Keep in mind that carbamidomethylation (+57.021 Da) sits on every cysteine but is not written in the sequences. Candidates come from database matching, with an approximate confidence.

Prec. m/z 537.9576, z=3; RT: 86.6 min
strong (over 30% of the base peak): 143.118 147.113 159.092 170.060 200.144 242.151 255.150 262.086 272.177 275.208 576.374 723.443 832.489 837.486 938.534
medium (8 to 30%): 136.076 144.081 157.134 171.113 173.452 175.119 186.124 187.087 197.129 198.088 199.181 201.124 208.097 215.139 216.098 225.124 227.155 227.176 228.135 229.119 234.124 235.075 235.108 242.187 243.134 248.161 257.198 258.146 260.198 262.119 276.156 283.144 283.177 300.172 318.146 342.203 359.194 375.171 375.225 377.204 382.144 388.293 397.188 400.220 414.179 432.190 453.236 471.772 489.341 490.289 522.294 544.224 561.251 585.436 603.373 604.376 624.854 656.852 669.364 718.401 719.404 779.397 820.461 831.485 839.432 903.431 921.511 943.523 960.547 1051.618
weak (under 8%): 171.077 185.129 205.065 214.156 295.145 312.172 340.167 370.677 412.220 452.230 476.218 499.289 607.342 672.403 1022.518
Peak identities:
  147.113 y1
  275.208 y2
  388.293 y3
  489.341 y4
  576.374 y5
  723.443 y6
  837.486 y7
  938.534 y8
  1051.618 y9
  656.852 y12^2
  300.172 b2
  561.251 b5
  257.198 y2-H2O
  820.461 y7-NH3
  921.511 y8-NH3
  624.854 y12-CH4SO^2
  272.177 a2
  228.135 int(LGG)
  262.086 int(GGM[Oxidation])
  375.171 int(LGGM[Oxidation])
  476.218 int(M[Oxidation]LTN)
  159.092 immonium W
Best hit: WLGGM[Oxidation]LTNFSTIKK
Confidence: near certain
PTMs: oxidation on M5
Chemical formula: C74H118N18O20S
Share of listed intensity explained: 35%
Protein match: Small ribosomal subunit protein uS2 (rpsB, Q8RIH7)
Location: 96-109
Taxon: Fusobacterium nucleatum
Precursor neutral mass: 1610.851 Da
Another precursor seems to contribute: IQIDILETK (2+), giving b2 242.151, y2 248.161, y3 377.204, y4 490.289, y5 603.373, y6 718.401, y7 831.485

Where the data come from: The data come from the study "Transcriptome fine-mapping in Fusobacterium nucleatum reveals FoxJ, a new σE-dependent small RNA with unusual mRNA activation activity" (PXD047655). Species: Fusobacterium nucleatum subsp. nucleatum ATCC 23726. Enzymatic digestion was performed using trypsin. Which instrument and fragmentation? Orbitrap Fusion and HCD.